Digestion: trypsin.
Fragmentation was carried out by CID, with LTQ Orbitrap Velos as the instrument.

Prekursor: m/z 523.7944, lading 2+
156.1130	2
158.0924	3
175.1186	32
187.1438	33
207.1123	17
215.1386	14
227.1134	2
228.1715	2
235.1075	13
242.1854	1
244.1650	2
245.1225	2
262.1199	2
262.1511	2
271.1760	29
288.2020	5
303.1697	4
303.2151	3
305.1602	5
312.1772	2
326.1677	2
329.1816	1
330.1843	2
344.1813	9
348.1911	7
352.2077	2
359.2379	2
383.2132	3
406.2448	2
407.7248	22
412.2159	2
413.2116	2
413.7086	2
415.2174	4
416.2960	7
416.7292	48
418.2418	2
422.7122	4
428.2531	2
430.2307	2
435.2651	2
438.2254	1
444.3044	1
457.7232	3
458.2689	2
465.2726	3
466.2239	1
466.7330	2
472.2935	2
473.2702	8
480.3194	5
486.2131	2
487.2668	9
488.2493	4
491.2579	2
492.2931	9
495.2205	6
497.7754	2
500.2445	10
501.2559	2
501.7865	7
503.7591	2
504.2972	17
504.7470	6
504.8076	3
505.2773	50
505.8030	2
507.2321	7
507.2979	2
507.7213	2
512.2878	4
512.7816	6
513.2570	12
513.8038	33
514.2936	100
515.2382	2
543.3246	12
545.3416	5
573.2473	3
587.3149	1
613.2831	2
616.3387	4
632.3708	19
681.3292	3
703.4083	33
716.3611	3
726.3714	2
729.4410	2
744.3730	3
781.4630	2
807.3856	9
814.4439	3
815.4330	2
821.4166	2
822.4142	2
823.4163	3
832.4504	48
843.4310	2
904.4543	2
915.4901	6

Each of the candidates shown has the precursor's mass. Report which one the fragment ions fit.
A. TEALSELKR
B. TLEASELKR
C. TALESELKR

Choice B, TLEASELKR. Totals of matched b and y ions: 8 for A, 14 for B and 8 for C.

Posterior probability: 0.99
Annotated peaks:
mz,ion
158.0924,y(1)-NH3
175.1186,y(1)
187.1438,a(2)
215.1386,b(2)
303.2151,y(2)
326.1677,b(3)-H2O
344.1813,b(3)
352.2077,y(6)++
407.7248,y(7)-H2O++
415.2174,b(4)
416.2960,y(3)
416.7292,y(7)++
473.2702,y(8)++
545.3416,y(4)
613.2831,b(6)-H2O
632.3708,y(5)
703.4083,y(6)
726.3714,b(7)-H2O
744.3730,b(7)
814.4439,y(7)-H2O
832.4504,y(7)